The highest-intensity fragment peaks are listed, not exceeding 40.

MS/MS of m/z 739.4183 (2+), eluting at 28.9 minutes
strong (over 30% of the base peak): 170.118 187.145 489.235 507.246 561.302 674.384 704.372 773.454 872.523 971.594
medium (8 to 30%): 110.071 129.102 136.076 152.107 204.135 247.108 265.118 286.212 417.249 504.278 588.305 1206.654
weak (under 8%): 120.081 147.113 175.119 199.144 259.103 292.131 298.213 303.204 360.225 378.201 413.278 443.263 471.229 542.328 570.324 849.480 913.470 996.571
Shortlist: {"EYK[hydroxyisobutyryl]VVVLGSGGVGK": 0.90}
Modifications: hydroxyisobutyrylation on K3 | Formula: C67H112N16O21 | Precursor error: +2.2 ppm | Bond coverage: 11 of 13
Fragment assignments:
- 129.102: y1-H2O
- 136.076: imm. Y
- 147.113: y1
- 199.144: internal VV
- 204.135: y2
- 259.103: internal GSGG
- 265.118: a2
- 298.213: internal VVV
- 303.204: y3
- 360.225: y4
- 378.201: internal YK[hydroxyisobutyryl]
- 413.278: internal K[hydroxyisobutyryl]VV
- 417.249: y5
- 489.235: b3-H2O
- 504.278: y6
- 507.246: b3
- 561.302: y7
- 588.305: b4-H2O
- 674.384: y8
- 773.454: y9
- 872.523: y10
- 971.594: y11

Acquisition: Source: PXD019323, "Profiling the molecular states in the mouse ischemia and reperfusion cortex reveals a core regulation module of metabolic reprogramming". Species sampled: Mus musculus. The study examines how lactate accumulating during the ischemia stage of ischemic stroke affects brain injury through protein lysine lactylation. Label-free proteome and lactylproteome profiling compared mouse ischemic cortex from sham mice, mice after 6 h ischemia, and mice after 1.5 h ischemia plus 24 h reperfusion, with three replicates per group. The digest was prepared with trypsin. Measured on Q Exactive Plus (HCD).